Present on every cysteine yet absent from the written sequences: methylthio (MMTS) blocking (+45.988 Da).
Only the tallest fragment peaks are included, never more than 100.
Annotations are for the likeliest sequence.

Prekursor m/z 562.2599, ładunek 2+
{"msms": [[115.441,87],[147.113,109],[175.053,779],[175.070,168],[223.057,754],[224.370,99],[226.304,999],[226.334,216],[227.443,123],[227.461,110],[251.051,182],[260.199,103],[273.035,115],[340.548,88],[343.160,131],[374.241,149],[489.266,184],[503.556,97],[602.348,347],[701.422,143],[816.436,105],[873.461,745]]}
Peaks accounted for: 147.113: y1+, 260.199: y2+, 374.241: y3+, 489.266: y4+, 602.348: y5+, 701.422: y6+, 816.436: y7+, 873.461: y8+, 251.051: b2+, 223.057: a2+, 343.160: int(LDN)
Possible peptides:
* TCGDVLDNLK (99%)
Modifications: only the fixed ones; Chemical formula: C45H78N12O17S2; Theoretical neutral mass: 1122.5049 Da; Precursor mass error: +0.3 ppm; Matched intensity: 51%; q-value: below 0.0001; Organism: Homo sapiens; Neutral mass: 1122.505 Da

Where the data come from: Sample from Homo sapiens. Sample conditions: strain: HEK293T; material: whole-cell lysate; extract: none (whole-cell digest); pool: Control-PEROXO and HA-PEROXO cells combined, high pH fractionated. Cleaved with trypsin. For these measurements the instrument was Q Exactive HF-X.